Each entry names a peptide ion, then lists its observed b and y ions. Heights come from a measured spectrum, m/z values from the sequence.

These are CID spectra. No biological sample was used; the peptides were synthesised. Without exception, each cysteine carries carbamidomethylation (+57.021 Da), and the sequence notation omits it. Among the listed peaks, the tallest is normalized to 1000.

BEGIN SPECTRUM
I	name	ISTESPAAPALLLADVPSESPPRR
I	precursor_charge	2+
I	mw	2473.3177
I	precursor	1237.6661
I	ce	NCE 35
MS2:
525.326	30 y_4
612.358	130 y_5
757.373	30 b_8
859.483	90 y_16++
895.002	50 y_17++
925.463	110 b_10
930.521	30 y_18++
979.047	130 y_19++
1022.563	400 y_20++
1024.553	1000 y_9
1038.547	30 b_11
1087.084	20 y_21++
1137.608	30 y_22++
1139.580	40 y_10
1150.610	20 b_23++
1151.631	50 b_12
1210.617	30 y_11
1264.715	30 b_13
1323.702	20 y_12
1335.752	20 b_14
1436.786	20 y_13
1450.779	120 b_15
1549.870	20 y_14
1717.960	40 y_16
1862.975	10 b_19
END SPECTRUM

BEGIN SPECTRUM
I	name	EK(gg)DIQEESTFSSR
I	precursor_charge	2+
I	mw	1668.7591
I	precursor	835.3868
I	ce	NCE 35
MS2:
262.151	80 y_2
342.669	10 y_6++
349.183	390 y_3
372.188	100 b_2
487.215	80 b_3
496.251	390 y_4
537.241	30 b_8++
597.299	370 y_5
600.299	70 b_4
649.797	20 y_11++
684.331	840 y_6
728.357	90 b_5
770.866	180 y_12++
813.374	620 y_7
857.400	60 b_6
942.416	890 y_8
986.443	110 b_7
1070.475	1000 y_9
1073.475	60 b_8
1174.522	70 b_9
1183.559	330 y_10
1298.586	580 y_11
1321.591	140 b_10
1408.623	40 b_11
1495.655	20 b_12
END SPECTRUM

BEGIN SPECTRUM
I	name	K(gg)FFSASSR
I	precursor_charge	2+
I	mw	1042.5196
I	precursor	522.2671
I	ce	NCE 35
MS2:
175.119	30 y_1
262.151	70 y_2
327.664	10 y_6++
349.183	280 y_3
390.214	370 b_2
391.695	20 b_6++
401.198	20 y_7++
420.220	160 y_4
435.211	10 b_7++
507.252	430 y_5
537.282	240 b_3
624.314	80 b_4
654.321	1000 y_6
695.351	160 b_5
782.383	60 b_6
801.389	130 y_7
869.415	30 b_7
END SPECTRUM

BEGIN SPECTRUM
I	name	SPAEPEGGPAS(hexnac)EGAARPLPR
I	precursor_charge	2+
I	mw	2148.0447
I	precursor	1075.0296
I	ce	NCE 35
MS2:
385.172	20 b_4
482.225	100 b_5
611.267	30 b_6
638.410	10 y_5
668.289	160 b_7
709.447	10 y_6
725.310	20 b_8
741.389	20 y_13++
769.900	420 y_14++
837.505	190 y_8
882.905	1000 b_17++
893.400	10 b_10
939.447	40 b_18++
947.469	180 y_17++
966.548	20 y_9
982.987	430 y_18++
1031.514	20 y_19++
1256.659	10 y_10
1538.792	40 y_14
1667.751	40 b_16
1764.803	20 b_17
1877.888	10 b_18
END SPECTRUM